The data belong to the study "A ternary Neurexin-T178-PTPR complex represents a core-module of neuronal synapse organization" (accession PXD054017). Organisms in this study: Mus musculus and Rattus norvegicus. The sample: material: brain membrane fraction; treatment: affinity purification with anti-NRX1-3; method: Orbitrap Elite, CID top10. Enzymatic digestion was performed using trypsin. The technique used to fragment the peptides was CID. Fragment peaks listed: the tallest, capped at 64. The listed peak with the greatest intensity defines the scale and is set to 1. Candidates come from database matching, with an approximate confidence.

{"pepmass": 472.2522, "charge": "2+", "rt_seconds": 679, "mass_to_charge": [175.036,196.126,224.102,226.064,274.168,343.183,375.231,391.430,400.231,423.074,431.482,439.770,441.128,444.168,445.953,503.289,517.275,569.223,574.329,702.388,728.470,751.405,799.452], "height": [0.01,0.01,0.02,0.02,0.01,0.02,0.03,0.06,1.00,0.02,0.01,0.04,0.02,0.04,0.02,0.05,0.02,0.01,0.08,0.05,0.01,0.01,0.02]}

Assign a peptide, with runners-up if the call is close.
GSPQAQTVR
Chance of being right: 99%

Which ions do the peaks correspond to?
224.102 b3-H2O, 343.183 y6-NH3++, 375.231 y3, 400.231 y7++, 503.289 y4, 574.329 y5, 702.388 y6, 799.452 y7

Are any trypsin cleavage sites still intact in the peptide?
None were missed.